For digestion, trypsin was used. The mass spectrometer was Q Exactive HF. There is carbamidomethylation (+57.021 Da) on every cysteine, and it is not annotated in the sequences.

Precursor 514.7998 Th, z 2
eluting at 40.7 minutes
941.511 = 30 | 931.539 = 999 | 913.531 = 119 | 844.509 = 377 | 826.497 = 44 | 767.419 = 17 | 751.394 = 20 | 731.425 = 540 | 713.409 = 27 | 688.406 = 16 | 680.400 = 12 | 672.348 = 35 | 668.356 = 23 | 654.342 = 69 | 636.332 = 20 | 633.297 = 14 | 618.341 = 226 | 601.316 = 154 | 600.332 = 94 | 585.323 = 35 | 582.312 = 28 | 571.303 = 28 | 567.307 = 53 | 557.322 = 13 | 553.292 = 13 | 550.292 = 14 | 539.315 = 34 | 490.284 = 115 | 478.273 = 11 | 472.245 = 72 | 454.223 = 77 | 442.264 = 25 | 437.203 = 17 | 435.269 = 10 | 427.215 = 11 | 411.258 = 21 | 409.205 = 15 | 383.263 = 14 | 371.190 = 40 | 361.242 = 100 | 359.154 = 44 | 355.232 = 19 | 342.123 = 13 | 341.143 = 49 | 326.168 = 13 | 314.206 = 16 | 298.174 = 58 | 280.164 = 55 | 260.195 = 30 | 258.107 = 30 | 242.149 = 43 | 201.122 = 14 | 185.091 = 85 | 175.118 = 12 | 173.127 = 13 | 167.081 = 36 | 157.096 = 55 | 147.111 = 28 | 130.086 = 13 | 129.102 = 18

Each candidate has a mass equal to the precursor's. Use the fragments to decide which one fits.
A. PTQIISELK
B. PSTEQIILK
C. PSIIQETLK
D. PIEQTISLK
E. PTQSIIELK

Choice C (PSIIQETLK). Matched b and y ion counts: 3 for A, 5 for B, 13 for C, 3 for D and 3 for E.

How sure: 99%
Fragment annotation:
* 147.111 = y1 +K
* 260.195 = y2 +L
* 361.242 = y3 +T
* 490.284 = y4 +E
* 618.341 = y5 +Q
* 731.425 = y6 +I
* 844.509 = y7 +I
* 931.539 = y8 +S
* 185.091 = b2 +PS
* 298.174 = b3 +I
* 411.258 = b4 +I
* 539.315 = b5 +Q
* 668.356 = b6 +E
* 129.102 = y1-H2O
* 130.086 = y1-NH3
* 600.332 = y5-H2O
* 601.316 = y5-NH3
* 713.409 = y6-H2O
* 826.497 = y7-H2O
* 913.531 = y8-H2O
* 167.081 = b2-H2O
* 280.164 = b3-H2O
* 751.394 = b7-H2O
* 157.096 = a2
* 383.263 = a4
* 173.127 = int. SI-CO
* 201.122 = int. SI
* 242.149 = int. IQ
* 258.107 = int. QE
* 314.206 = int. SII
* 341.143 = int. QET-H2O
* 355.232 = int. IIQ
* 359.154 = int. QET
* 371.190 = int. IQE
* 442.264 = int. SIIQ